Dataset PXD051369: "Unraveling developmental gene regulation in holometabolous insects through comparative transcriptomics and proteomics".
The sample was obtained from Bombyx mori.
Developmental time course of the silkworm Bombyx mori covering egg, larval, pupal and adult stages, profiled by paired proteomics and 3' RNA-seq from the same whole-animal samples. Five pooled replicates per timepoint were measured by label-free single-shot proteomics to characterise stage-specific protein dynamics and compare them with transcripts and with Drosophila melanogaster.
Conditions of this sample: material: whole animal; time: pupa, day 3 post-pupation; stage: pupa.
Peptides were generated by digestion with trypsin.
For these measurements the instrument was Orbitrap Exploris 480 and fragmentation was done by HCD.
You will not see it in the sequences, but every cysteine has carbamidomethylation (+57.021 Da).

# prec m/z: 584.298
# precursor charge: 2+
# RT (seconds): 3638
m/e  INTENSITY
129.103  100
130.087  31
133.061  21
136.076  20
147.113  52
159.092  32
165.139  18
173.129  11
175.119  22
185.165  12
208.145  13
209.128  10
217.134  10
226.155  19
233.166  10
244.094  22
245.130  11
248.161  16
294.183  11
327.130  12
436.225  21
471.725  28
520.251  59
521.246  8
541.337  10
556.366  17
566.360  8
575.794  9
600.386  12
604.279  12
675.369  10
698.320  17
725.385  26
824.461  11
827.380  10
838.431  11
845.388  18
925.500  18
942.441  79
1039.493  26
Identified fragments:
m/z 147.113: y1
m/z 248.161: y2
m/z 436.225: y4
m/z 698.320: y6
m/z 845.388: y7
m/z 942.441: y8
m/z 471.725: y8^2
m/z 1039.493: y9
m/z 520.251: y9^2
m/z 226.155: b2
m/z 129.103: y1-18
m/z 130.087: y1-17
m/z 827.380: y7-18
m/z 208.145: b2-18
m/z 209.128: b2-17
m/z 217.134: internal-PF-28
m/z 245.130: internal-PF
m/z 604.279: internal-PPFFD
Suggested sequence: KPPFFDGMTK
Probability correct: 0.99
Not ruled out: none
Modifications: none
Chemical formula: C55H82N12O14S
Calculated mass: 1166.5794 Da
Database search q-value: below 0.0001
Observed mass: 1166.581 Da